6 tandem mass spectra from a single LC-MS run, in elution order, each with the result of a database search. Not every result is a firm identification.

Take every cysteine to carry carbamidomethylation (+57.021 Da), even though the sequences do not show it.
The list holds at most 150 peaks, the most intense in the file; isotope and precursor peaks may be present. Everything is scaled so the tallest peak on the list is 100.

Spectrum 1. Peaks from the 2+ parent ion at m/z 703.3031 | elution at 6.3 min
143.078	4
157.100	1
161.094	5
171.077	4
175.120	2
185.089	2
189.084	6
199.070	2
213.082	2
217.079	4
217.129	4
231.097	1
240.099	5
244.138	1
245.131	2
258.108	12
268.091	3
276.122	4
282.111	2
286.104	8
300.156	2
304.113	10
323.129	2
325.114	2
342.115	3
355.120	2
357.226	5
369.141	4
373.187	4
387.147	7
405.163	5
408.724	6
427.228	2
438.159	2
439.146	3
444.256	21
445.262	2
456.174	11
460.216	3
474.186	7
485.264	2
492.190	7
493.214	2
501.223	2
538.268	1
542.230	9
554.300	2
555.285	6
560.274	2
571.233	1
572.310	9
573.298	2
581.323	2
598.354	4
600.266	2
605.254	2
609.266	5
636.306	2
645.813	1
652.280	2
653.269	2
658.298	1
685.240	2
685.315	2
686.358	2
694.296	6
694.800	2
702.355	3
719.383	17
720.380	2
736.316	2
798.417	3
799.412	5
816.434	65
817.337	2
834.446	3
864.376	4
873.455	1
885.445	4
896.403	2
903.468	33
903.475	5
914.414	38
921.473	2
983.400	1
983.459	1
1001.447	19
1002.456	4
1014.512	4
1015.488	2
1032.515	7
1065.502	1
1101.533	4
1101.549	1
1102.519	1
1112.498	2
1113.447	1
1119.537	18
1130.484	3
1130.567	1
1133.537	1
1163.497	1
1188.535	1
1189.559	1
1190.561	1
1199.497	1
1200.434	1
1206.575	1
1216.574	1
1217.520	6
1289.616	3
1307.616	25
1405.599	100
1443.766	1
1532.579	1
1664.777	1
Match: TSSESPFQSIS[Phospho]R - 0.99
Precursor mass error: -0.4 ppm; Stretches of unproven order: T1-S2, P6-F7, S9-I10
Interpreted peaks:
  161.09 a2
  171.08 b2-H2O
  175.12 y1
  189.08 b2
  244.14 y2-H3PO4
  258.11 b3-H2O
  276.12 b3
  286.10 internal-SSE-H2O
  304.11 internal-SSE
  342.12 y2
  357.23 y3-H3PO4
  373.19 internal-PFQ
  387.15 b4-H2O
  405.16 b4
  408.72 y7-H3PO4++
  444.26 y4-H3PO4
  445.26 y4-H3PO4 isotope
  474.19 b5-H2O
  492.19 b5
  501.22 y8++
  542.23 y4
  560.27 y10-H3PO4++
  571.23 b6-H2O
  572.31 y5-H3PO4
  600.27 y10-H2O++
  609.27 y10++
  652.28 y5-H2O
  653.27 y5-NH3
  694.30 precursor-H2O++
  694.80 precursor-H2O++ isotope
  719.38 y6-H3PO4
  720.38 y6-H3PO4 isotope
  736.32 b7
  816.43 y7-H3PO4
  864.38 b8
  896.40 y7-H2O
  903.47 y8-H3PO4
  914.41 y7
  1001.45 y8
  1002.46 y8 isotope
  1032.52 y9-H3PO4
  1112.50 y9-H2O
  1113.45 y9-NH3
  1119.54 y10-H3PO4
  1130.48 y9
  1199.50 y10-H2O
  1206.58 y11-H3PO4
  1217.52 y10
  1405.60 precursor

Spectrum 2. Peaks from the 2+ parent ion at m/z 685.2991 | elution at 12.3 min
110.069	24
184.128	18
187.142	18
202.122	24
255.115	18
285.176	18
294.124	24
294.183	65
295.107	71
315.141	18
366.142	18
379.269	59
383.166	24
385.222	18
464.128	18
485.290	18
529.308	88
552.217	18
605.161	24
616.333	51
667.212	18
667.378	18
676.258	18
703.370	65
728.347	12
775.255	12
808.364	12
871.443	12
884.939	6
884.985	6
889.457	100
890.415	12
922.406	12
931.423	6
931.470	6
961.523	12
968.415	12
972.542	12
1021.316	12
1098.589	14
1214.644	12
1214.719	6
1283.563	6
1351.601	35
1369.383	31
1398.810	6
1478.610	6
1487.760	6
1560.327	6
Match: QGS[Phospho]GAWSSPSLGR - 0.90
Precursor mass error: +1.0 ppm; Stretches of unproven order: Q1-A5, P9-R13
Interpreted peaks:
  383.17 b5-H3PO4
  529.31 y5
  616.33 y6
  667.21 b6
  703.37 y7
  871.44 y8-H2O
  889.46 y8

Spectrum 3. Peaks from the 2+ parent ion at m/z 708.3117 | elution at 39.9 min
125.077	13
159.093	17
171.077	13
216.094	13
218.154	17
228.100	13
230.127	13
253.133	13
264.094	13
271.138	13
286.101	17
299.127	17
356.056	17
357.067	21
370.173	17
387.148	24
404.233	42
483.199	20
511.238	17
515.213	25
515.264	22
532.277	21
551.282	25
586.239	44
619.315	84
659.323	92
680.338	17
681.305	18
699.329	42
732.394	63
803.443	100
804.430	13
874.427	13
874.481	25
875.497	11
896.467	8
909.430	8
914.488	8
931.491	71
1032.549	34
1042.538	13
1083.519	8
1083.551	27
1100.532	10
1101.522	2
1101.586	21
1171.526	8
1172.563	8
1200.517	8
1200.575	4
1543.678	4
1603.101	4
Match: SES[Phospho]TGAALSQWAK - 0.55; alternatively S[Phospho]ESTGAALSQWAK - 0.45
The peaks do not settle the modification site.
Interpreted peaks (best match):
  159.09 W immonium
  218.15 y2
  286.10 b3-H3PO4
  387.15 b4-H3PO4
  404.23 y3
  515.21 b6-H3PO4
  515.26 y4-NH3
  532.28 y4
  551.28 y11-H3PO4++
  586.24 b7-H3PO4
  619.32 y5
  659.32 precursor-H3PO4++
  699.33 b8-H3PO4
  732.39 y6
  803.44 y7
  874.48 y8
  914.49 y9-NH3
  931.49 y9
  1032.55 y10
  1101.59 y11-H3PO4
  1171.53 b12-H3PO4

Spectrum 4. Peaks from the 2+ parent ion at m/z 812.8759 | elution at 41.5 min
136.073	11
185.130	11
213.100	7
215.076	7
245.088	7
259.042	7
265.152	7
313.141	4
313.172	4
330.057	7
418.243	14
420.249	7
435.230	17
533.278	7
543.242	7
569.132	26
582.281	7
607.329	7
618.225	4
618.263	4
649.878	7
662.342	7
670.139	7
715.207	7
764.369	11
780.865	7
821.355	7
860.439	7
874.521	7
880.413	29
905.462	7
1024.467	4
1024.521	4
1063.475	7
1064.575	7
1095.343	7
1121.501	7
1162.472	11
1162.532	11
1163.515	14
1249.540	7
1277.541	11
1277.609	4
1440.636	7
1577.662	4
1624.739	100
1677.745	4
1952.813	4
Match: AIYDPNAPLCVS[Phospho]PK - 0.90
Precursor mass error: +0.3 ppm; Stretches of unproven order: A1-I2, P5-A7, P8-K14
Interpreted peaks:
  136.07 Y immonium
  185.13 b2
  880.41 y7
  1064.58 y10-H3PO4
  1162.53 y10
  1277.54 y11
  1440.64 y12

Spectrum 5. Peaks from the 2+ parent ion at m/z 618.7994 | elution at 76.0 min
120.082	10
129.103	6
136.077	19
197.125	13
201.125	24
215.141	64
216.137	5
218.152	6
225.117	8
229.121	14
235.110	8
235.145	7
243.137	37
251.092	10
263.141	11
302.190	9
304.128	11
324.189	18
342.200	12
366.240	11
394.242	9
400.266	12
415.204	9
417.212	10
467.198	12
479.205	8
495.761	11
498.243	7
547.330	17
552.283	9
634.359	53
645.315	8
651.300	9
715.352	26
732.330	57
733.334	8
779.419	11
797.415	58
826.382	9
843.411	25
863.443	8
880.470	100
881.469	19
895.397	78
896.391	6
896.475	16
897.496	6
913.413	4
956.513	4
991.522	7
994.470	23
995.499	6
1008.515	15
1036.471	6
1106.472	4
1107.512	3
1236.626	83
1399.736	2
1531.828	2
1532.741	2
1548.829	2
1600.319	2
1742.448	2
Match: ELVYSFS[Phospho]LAK - 0.98
Precursor mass error: +0.3 ppm; Stretches of unproven order: E1-L2, S7-L8, A9-K10
Interpreted peaks:
  120.08 F immonium
  129.10 y1-H2O
  136.08 Y immonium
  201.13 y2-NH3
  215.14 a2
  218.15 y2
  235.11 internal-SF
  235.15 internal-VY-CO
  243.14 b2
  263.14 internal-VY
  324.19 b3-H2O
  342.20 b3
  498.24 y4
  547.33 y5-H3PO4
  634.36 y6-H3PO4
  645.32 y5
  732.33 y6
  733.33 y6 isotope
  797.42 y7-H3PO4
  895.40 y7
  896.48 y8-H3PO4
  994.47 y8

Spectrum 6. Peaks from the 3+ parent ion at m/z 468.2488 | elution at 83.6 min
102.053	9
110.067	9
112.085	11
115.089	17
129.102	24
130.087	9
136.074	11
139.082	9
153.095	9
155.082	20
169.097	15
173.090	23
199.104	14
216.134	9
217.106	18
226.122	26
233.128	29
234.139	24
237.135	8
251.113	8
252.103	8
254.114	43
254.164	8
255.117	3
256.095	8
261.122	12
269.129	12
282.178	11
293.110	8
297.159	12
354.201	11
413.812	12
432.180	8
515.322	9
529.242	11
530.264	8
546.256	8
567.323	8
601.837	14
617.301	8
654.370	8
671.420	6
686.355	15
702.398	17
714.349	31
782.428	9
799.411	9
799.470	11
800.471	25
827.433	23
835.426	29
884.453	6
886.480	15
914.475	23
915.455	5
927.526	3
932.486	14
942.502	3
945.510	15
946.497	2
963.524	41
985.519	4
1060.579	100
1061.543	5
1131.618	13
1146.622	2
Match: EAAAPYERPALSK - 0.99
Precursor mass error: -0.5 ppm; Stretches of unproven order: E1-A2, P9-K13
Interpreted peaks:
  102.05 a1
  129.10 y1-H2O
  130.09 y1-NH3
  136.07 Y immonium
  173.09 a2
  216.13 y2-H2O
  254.11 b3-H2O
  255.12 b3-H2O isotope
  515.32 y5
  601.84 y11++
  671.42 y6
  800.47 y7
  945.51 y8-H2O
  946.50 y8-NH3
  963.52 y8
  1060.58 y9
  1131.62 y10

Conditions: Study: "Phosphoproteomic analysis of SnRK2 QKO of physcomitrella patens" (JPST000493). Sample conditions: organism: Physcomitrella patens. Protease for the digest: trypsin. The data come from TripleTOF 5600.